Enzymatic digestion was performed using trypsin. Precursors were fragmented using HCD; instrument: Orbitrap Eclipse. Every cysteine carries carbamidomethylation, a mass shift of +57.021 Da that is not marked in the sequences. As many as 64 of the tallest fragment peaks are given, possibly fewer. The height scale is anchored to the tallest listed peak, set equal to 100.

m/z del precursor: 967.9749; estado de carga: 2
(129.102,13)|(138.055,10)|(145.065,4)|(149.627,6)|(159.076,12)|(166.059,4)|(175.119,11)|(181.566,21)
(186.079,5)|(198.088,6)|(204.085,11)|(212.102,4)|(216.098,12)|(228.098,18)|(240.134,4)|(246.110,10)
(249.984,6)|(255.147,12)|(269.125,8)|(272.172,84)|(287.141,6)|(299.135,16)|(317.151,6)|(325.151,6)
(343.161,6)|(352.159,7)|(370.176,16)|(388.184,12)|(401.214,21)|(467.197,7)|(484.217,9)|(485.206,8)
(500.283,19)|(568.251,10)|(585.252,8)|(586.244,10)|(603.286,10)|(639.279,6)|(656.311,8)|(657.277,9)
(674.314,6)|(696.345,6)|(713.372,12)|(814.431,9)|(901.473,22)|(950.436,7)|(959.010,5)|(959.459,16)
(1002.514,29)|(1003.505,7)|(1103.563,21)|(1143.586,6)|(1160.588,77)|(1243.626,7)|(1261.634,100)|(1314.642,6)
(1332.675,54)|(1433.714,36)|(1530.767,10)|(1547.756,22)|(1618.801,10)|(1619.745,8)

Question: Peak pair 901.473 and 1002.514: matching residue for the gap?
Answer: The separation is 101.041, consistent with threonine (T) at residue mass 101.048.

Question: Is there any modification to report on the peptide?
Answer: No modification to report.

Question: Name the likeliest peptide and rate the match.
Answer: TGSAANTATGTTSTNVVEPR, very high

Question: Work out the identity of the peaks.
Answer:
175.119,y1
272.172,y2
401.214,y3
500.283,y4
814.431,y7
901.473,y8
1002.514,y9
1103.563,y10
1160.588,y11
1261.634,y12
1332.675,y13
1433.714,y14
1547.756,y15
1618.801,y16
159.076,b2
246.110,b3
317.151,b4
388.184,b5
674.314,b8
255.147,y2-NH3
1243.626,y12-H2O
1314.642,y13-H2O
228.098,b3-H2O
299.135,b4-H2O
370.176,b5-H2O
484.217,b6-H2O
485.206,b6-NH3
585.252,b7-H2O
586.244,b7-NH3
656.311,b8-H2O
657.277,b8-NH3
959.459,prec-NH3++
198.088,internal-NT-H2O
216.098,internal-NT

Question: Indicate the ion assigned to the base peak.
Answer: m/z 1261.634 is assigned as y12, that is, the last 12 residues (TGTTSTNVVEPR), charge 1+.

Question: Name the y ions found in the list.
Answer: y1, y2, y3, y4, y7, y8, y9, y10, y11, y12, y13, y14, y15 and y16.

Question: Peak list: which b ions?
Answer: b2, b3, b4, b5 and b8.

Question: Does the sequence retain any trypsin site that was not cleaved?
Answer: The peptide contains none.